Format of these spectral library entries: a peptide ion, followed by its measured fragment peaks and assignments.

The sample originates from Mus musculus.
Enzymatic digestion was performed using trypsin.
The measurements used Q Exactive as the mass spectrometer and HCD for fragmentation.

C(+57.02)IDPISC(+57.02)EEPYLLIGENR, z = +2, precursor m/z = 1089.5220
- 133.044 18 "a(1)+"
- 155.118 4
- 175.120 8 "y(1)+"
- 175.531 5
- 175.642 4
- 183.113 4
- 183.150 33 "int(PI-CO)"
- 185.093 4 "int(DP-CO)"
- 211.145 12 "int(PI)"
- 213.088 7 "int(DP)"
- 229.101 8
- 246.128 81 "a(2)+"
- 248.070 6 "int(SC(+57.02))"
- 272.137 5 "y(2)-NH3+"
- 274.123 26 "b(2)+"
- 280.167 4 "int(PIS-H2O)"
- 289.163 25 "y(2)+"
- 298.177 18 "int(PIS)"
- 326.172 13 "int(IDP)"
- 354.168 5
- 371.139 6 "b(3)-H2O+"
- 372.123 5
- 374.210 4 "int(PYL)"
- 377.115 5 "int(SC(+57.02)E)"
- 389.150 62 "b(3)+"
- 395.194 7
- 413.204 7 "int(DPIS)"
- 418.206 6 "y(3)+"
- 419.125 4 "int(C(+57.02)EE)"
- 440.195 4
- 457.213 4 "y(4)-H2O+"
- 458.207 10 "y(4)-NH3+"
- 475.228 79 "y(4)+"
- 486.203 17 "b(4)+"
- 506.158 8 "int(SC(+57.02)EE)"
- 571.290 11 "y(5)-NH3+"
- 587.251 8 "int(PISC(+57.02)E)"
- 588.313 36 "y(5)+"
- 599.289 12 "b(5)+"
- 686.322 7 "b(6)+"
- 701.397 38 "y(6)+"
- 716.296 16 "int(PISC(+57.02)EE)"
- 814.481 17 "y(7)+"
- 831.318 7
- 895.452 6 "y(15)++"
- 895.945 9
- 975.401 4 "b(8)+"
- 976.414 4
- 977.551 4 "y(8)+"
- 1074.599 100 "y(9)+"
- 1104.436 6 "b(9)+"
- 1105.458 4
- 1203.640 28 "y(10)+"
- 1205.639 4
- 1315.653 4 "y(11)-NH3+"
- 1332.688 22 "y(11)+"
- 1492.717 32 "y(12)+"
- 1561.745 6 "y(13)-H2O+"
- 1562.709 4 "y(13)-NH3+"
- 1579.751 85 "y(13)+"
- 1692.829 6 "y(14)+"
- 1772.879 4
- 1789.889 38 "y(15)+"
- 1904.926 13 "y(16)+"
Certainty: 0.99